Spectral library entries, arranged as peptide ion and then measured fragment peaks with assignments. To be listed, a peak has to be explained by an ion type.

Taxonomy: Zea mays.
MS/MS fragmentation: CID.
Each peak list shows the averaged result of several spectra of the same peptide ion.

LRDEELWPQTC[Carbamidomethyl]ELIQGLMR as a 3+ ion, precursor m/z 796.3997
476.256  304 "y4", 511.757  55 "b8-NH3²⁺", 520.265  53 "b8²⁺", 604.316  319 "y5"
610.791  60 "y10²⁺", 700.367  56 "y6-NH3", 714.839  58 "b11²⁺", 717.397  178 "y6"
723.354  663 "y12²⁺", 756.378  301 "b6", 790.387  94 "parent-H2O³⁺", 830.476  65 "y7"
835.888  59 "b13²⁺", 836.384  106 "b13²⁺ isotope", 892.438  56 "b14²⁺", 914.463  101 "a7"
942.458  1000 "b7", 956.452  69 "b15²⁺", 959.524  100 "y8", 1119.543  77 "y9"
1220.605  88 "y10"
P(correct): 0.99

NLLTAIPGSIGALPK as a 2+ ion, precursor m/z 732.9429
200.136  39 "a2", 228.132  51 "b2", 341.211  122 "b3", 424.249  84 "b4-H2O"
442.260  75 "b4", 483.249  43 "internal PGSIGA", 485.303  67 "y5", 495.285  255 "b5-H2O"
513.295  143 "b5", 608.369  59 "b6-H2O", 610.365  32 "y13-H2O²⁺", 626.376  112 "b6"
685.418  20 "y7", 742.438  39 "y8", 839.488  1000 "y9", 952.571  174 "y10"
1023.605  134 "y11", 1124.657  206 "y12", 1237.736  25 "y13"
P(correct): 0.99

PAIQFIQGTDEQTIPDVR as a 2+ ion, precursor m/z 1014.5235
274.182  123 "y2", 410.233  141 "b4", 486.259  1000 "y4", 529.305  58 "a5"
557.300  243 "b5", 599.344  107 "y5", 670.381  280 "b6", 700.390  108 "y6"
798.440  273 "b7", 828.447  70 "y7", 855.462  54 "b8", 873.925  60 "y15²⁺"
956.508  50 "b9", 957.491  85 "y8", 1005.507  90 "parent-H2O²⁺", 1006.002  155 "parent-NH3²⁺"
1071.535  44 "b10", 1072.517  72 "y9", 1230.580  158 "y11", 1358.640  82 "y12"
1471.725  37 "y13", 1542.766  65 "b14"
P(correct): 0.99